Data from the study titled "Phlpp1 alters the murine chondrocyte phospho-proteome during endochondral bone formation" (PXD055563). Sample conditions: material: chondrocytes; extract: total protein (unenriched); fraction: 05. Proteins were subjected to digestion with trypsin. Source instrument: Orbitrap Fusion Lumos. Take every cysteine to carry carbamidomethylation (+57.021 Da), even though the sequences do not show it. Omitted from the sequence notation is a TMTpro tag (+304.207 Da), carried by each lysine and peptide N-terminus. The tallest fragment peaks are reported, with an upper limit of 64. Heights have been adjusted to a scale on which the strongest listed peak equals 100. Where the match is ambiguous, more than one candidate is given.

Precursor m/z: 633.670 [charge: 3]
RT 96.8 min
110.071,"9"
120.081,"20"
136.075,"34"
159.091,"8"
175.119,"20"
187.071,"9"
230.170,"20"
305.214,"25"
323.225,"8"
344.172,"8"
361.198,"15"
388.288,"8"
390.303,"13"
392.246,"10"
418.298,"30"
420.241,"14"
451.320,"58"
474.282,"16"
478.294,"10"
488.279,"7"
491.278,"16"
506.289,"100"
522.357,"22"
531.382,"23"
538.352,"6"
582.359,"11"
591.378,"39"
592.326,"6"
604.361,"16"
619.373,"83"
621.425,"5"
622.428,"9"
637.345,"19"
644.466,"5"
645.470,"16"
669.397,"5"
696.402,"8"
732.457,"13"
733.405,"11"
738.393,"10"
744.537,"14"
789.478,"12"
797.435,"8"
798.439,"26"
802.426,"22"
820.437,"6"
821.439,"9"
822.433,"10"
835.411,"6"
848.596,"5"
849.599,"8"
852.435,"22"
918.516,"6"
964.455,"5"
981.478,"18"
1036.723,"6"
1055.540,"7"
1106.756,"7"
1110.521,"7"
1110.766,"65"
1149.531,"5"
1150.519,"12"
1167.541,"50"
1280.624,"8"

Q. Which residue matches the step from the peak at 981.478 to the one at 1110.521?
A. Difference 129.043, in line with glutamate (E) (residue mass 129.043).

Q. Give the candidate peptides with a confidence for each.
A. SNILGEENTYLWR - 99%

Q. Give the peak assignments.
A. y1 at 175.12 | y2 at 361.20 | y3 at 474.28 | y4 at 637.35 | y5 at 738.39 | y6 at 852.44 | y7 at 981.48 | y8 at 1110.52 | y9 at 1167.54 | y10 at 1280.62 | b1 at 392.25 | b2 at 506.29 | b3 at 619.37 | b4 at 732.46 | b5 at 789.48 | b6 at 918.52 | y2-NH3 at 344.17 | y6-NH3 at 835.41 | y7-NH3 at 964.46 | y9-H2O at 1149.53 | y9-NH3 at 1150.52 | b2-H2O at 488.28 | a2 at 478.29 | a3 at 591.38 | internal GE at 187.07 | imm(Y) at 136.08 | imm(W) at 159.09 | tag ion at 305.21

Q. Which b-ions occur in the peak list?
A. b1, b2, b3, b4, b5 and b6.

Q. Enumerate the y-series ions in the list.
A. y1, y2, y3, y4, y5, y6, y7, y8, y9 and y10.